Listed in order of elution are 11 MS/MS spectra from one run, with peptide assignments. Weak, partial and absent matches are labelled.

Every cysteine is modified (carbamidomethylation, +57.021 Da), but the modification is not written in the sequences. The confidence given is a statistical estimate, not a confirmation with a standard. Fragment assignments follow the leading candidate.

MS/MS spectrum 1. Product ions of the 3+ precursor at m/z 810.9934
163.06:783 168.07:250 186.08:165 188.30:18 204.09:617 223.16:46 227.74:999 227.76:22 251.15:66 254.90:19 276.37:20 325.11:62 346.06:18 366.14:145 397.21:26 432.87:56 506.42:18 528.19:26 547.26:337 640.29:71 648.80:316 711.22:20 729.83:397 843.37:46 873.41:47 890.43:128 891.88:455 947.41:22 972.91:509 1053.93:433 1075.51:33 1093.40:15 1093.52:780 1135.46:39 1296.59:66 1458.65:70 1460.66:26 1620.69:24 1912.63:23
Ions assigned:
* 168.07 = HexNAc-2H2O oxonium
* 186.08 = HexNAc-H2O oxonium
* 204.09 = HexNAc oxonium
* 223.16 = a(2)
* 251.15 = b(2)
* 366.14 = HexHexNAc oxonium
* 397.21 = y(3)
* 432.87 = Y2^3
* 528.19 = Hex2HexNAc oxonium
* 547.26 = Y1^2
* 640.29 = y(5)
* 648.80 = Y2^2
* 729.83 = Y3^2
* 890.43 = Y0
* 891.88 = Y5^2
* 1093.52 = Y1
* 1296.59 = Y2
* 1458.65 = Y3
* 1620.69 = Y4
Rank 1: HIN(HexNAc2Hex7)ESYK, 90%
Modified residues: an N-glycan of composition HexNAc2Hex7 on N3 | Matched intensity: 56% | Cleavages seen: 2 of 6

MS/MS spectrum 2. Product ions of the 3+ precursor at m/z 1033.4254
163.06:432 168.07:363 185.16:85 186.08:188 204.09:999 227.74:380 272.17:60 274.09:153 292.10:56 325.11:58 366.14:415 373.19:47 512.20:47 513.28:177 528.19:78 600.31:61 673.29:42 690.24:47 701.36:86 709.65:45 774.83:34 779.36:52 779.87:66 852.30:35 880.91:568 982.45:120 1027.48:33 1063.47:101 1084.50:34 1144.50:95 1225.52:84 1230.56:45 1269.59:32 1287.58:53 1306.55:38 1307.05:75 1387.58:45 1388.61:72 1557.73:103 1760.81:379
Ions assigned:
* 168.07 = HexNAc-2H2O oxonium
* 185.16 = a(2)
* 186.08 = HexNAc-H2O oxonium
* 204.09 = HexNAc oxonium
* 272.17 = y(2)
* 366.14 = HexHexNAc oxonium
* 373.19 = b(3)
* 513.28 = y(5)
* 528.19 = Hex2HexNAc oxonium
* 600.31 = y(6)
* 673.29 = y(13)^2
* 701.36 = y(7)
* 779.36 = Y0^2
* 779.87 = Y0^2 iso1
* 880.91 = Y1^2
* 982.45 = Y2^2
* 1027.48 = y(10)
* 1063.47 = Y3^2
* 1084.50 = y(11)
* 1144.50 = Y4^2
* 1225.52 = Y5^2
* 1557.73 = Y0
* 1760.81 = Y1
Rank 1: VICTGPNDTSPGSPR with an N-glycan of about 1541 Da, composition not settled, 90%

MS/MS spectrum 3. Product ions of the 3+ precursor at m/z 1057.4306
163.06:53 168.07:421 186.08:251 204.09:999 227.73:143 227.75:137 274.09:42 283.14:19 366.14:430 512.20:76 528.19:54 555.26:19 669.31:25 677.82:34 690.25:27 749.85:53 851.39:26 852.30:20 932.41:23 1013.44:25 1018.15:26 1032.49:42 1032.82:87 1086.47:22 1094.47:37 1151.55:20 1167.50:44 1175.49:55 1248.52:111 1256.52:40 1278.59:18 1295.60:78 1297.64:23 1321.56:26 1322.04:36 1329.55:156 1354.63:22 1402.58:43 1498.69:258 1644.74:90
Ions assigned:
* 168.07 = HexNAc-2H2O oxonium
* 186.08 = HexNAc-H2O oxonium
* 204.09 = HexNAc oxonium
* 283.14 = int PGQ
* 366.14 = HexHexNAc oxonium
* 512.20 = HexHexNAcFuc oxonium
* 528.19 = Hex2HexNAc oxonium
* 555.26 = y(4)
* 669.31 = y(5)
* 749.85 = Y1^2
* 851.39 = Y2^2
* 932.41 = Y3^2
* 1013.44 = Y4^2
* 1094.47 = Y5^2
* 1151.55 = y(10)
* 1295.60 = Y0
* 1498.69 = Y1
* 1644.74 = Y1+Fuc
Rank 1: GSPGQTVNFTCK, glycosylated (about 1874 Da of glycan, composition uncertain), taking the precursor as the M+1 isotope peak, 90%

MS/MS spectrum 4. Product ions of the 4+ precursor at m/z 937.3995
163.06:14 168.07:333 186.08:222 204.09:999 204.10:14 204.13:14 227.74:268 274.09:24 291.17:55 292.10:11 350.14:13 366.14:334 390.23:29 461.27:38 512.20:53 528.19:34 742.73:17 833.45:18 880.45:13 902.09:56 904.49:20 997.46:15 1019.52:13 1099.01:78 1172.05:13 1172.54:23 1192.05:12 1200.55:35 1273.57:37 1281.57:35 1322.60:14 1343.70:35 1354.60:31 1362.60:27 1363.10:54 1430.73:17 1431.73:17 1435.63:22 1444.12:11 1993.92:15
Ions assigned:
* 168.07 = HexNAc-2H2O oxonium
* 186.08 = HexNAc-H2O oxonium
* 204.09 = HexNAc oxonium
* 204.13 = y(2)
* 291.17 = y(3)
* 366.14 = HexHexNAc oxonium
* 390.23 = y(4)
* 461.27 = y(5)
* 512.20 = HexHexNAcFuc oxonium
* 528.19 = Hex2HexNAc oxonium
* 833.45 = y(8)
* 904.49 = y(9)
* 997.46 = Y0^2
* 1019.52 = y(10)
* 1099.01 = Y1^2
* 1172.05 = Y1+Fuc^2
* 1200.55 = Y2^2
* 1273.57 = Y2+Fuc^2
* 1281.57 = Y3^2
* 1343.70 = y(13)
* 1362.60 = Y4^2
* 1363.10 = Y4^2 iso1
* 1430.73 = y(14)
* 1431.73 = y(14) iso1
* 1993.92 = Y0
Rank 1: TNSTCSPNLDACLVAVSGK plus an N-glycan near 1753 Da; its composition is open, 90%

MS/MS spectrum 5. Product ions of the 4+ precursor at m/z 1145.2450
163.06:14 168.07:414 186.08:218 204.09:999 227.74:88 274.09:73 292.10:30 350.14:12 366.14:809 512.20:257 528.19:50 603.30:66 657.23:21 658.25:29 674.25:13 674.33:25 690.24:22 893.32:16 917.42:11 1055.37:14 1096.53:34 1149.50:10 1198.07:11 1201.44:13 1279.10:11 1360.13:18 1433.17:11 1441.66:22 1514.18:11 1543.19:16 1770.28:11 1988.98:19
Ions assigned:
* 168.07 = HexNAc-2H2O oxonium
* 186.08 = HexNAc-H2O oxonium
* 204.09 = HexNAc oxonium
* 366.14 = HexHexNAc oxonium
* 512.20 = HexHexNAcFuc oxonium
* 528.19 = Hex2HexNAc oxonium
* 603.30 = y(5)
* 674.33 = y(6)
* 917.42 = y(8)
* 1096.53 = Y1^2
* 1149.50 = y(10)
* 1198.07 = Y2^2
* 1279.10 = Y3^2
* 1360.13 = Y4^2
* 1988.98 = Y0
Rank 1: AVISLLNETMNEAPEETK plus an N-glycan near 2588 Da; its composition is open, taking the precursor as the M+1 isotope peak, 90%

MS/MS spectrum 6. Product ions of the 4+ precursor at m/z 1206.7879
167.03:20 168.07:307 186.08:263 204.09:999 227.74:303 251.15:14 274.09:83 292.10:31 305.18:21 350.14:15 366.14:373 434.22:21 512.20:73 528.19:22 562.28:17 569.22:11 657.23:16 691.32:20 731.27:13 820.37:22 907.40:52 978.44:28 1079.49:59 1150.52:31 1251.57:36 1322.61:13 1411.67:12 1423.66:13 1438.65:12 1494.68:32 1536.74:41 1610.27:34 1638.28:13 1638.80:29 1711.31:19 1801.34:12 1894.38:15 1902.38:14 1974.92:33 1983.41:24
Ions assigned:
* 168.07 = HexNAc-2H2O oxonium
* 186.08 = HexNAc-H2O oxonium
* 204.09 = HexNAc oxonium
* 251.15 = b(2)
* 274.09 = NeuAc-H2O oxonium
* 292.10 = NeuAc oxonium
* 305.18 = y(3)
* 366.14 = HexHexNAc oxonium
* 434.22 = y(4)
* 528.19 = Hex2HexNAc oxonium
* 562.28 = y(5)
* 657.23 = HexHexNAcNeuAc oxonium
* 691.32 = y(6)
* 820.37 = y(7)
* 907.40 = y(8)
* 978.44 = y(9)
* 1079.49 = y(10)
* 1150.52 = y(11)
* 1251.57 = y(12)
* 1322.61 = y(13)
* 1423.66 = y(14)
* 1494.68 = y(15)
* 1536.74 = Y1^2
* 1638.28 = Y2^2
* 1638.80 = Y2^2 iso1
Rank 1: LHPNVTLDGESLVATATATASEEQEGTK plus an N-glycan near 1955 Da; its composition is open, 90%

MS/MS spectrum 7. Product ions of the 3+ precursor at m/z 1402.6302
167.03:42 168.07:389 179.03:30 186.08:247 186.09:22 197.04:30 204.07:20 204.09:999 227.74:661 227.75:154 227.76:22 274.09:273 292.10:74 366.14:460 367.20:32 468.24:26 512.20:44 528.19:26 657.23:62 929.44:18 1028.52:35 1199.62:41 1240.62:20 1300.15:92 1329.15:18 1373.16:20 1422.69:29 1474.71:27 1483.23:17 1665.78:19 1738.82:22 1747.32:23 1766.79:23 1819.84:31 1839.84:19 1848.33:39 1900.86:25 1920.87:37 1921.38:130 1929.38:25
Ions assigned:
* 168.07 = HexNAc-2H2O oxonium
* 186.08 = HexNAc-H2O oxonium
* 204.09 = HexNAc oxonium
* 366.14 = HexHexNAc oxonium
* 367.20 = y(3)
* 468.24 = y(4)
* 512.20 = HexHexNAcFuc oxonium
* 528.19 = Hex2HexNAc oxonium
* 929.44 = b(7)
* 1028.52 = b(8)
* 1300.15 = Y1^2
* 1373.16 = Y1+Fuc^2
* 1474.71 = Y2+Fuc^2
Rank 1: YIITWDHVVALSNESTVTGYK plus an N-glycan near 1810 Da; its composition is open, 90%

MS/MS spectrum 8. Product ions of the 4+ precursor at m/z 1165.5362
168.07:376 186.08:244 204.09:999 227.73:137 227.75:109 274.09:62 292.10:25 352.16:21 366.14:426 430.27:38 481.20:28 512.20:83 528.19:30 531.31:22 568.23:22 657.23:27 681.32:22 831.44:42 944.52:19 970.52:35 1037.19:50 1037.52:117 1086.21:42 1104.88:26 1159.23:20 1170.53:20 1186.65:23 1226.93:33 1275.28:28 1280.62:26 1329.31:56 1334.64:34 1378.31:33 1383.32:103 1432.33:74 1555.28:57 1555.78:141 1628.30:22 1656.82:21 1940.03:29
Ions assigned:
* 168.07 = HexNAc-2H2O oxonium
* 186.08 = HexNAc-H2O oxonium
* 204.09 = HexNAc oxonium
* 352.16 = b(3)
* 366.14 = HexHexNAc oxonium
* 430.27 = y(4)
* 481.20 = b(4)
* 512.20 = HexHexNAcFuc oxonium
* 528.19 = Hex2HexNAc oxonium
* 531.31 = y(5)
* 568.23 = b(5)
* 681.32 = b(6)
* 831.44 = y(7)
* 944.52 = y(8)
* 970.52 = y(17)^2
* 1037.19 = Y1^3
* 1037.52 = Y1^3 iso1
* 1104.88 = Y2^3
* 1186.65 = y(10)
* 1555.28 = Y1^2
* 1555.78 = Y1^2 iso1
* 1628.30 = Y1+Fuc^2
* 1656.82 = Y2^2
* 1940.03 = y(17)
Rank 1: VDHESLNATPQVAMQVLEIHYTPSVK with an N-glycan of about 1753 Da, composition not settled, 90%

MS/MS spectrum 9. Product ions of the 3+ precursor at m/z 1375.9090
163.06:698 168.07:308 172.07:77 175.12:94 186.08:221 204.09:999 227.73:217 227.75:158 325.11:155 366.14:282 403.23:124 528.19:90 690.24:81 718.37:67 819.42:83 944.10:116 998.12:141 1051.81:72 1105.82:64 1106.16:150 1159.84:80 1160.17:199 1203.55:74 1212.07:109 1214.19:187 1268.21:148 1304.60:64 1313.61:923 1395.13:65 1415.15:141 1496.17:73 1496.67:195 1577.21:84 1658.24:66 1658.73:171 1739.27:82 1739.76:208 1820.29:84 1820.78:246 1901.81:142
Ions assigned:
* 168.07 = HexNAc-2H2O oxonium
* 172.07 = b(2)
* 175.12 = y(1)
* 186.08 = HexNAc-H2O oxonium
* 204.09 = HexNAc oxonium
* 366.14 = HexHexNAc oxonium
* 403.23 = y(3)
* 528.19 = Hex2HexNAc oxonium
* 718.37 = y(6)
* 819.42 = y(7)
* 1051.81 = Y4^3
* 1105.82 = Y5^3
* 1106.16 = Y5^3 iso1
* 1212.07 = Y0^2
* 1313.61 = Y1^2
* 1415.15 = Y2^2
* 1496.17 = Y3^2
* 1496.67 = Y3^2 iso1
* 1577.21 = Y4^2
* 1658.24 = Y5^2
* 1658.73 = Y5^2 iso1
Rank 1: GNYDFVEAMIVNNHTSLDVER with an N-glycan of about 1703 Da, composition not settled, 90%

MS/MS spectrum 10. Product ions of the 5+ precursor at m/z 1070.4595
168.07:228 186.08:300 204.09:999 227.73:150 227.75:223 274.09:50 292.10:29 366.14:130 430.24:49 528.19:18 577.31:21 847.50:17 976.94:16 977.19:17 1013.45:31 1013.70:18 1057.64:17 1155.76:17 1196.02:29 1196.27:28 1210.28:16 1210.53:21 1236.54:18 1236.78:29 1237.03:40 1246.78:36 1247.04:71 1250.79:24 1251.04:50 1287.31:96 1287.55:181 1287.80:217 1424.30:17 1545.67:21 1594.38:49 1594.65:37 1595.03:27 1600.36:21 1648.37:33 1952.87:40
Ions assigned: none made
Rank 1: no reliable match

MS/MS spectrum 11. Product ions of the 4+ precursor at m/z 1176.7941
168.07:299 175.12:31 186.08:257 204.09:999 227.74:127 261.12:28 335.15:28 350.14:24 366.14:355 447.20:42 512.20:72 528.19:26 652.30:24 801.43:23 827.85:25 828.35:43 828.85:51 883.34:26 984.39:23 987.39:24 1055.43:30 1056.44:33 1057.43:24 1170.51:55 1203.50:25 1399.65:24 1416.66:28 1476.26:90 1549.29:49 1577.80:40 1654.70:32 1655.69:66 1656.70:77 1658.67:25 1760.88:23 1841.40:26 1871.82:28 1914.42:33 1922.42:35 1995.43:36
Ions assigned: none made
Rank 1: no reliable match

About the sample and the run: Proteins were subjected to digestion with trypsin. Fragmentation technique: HCD.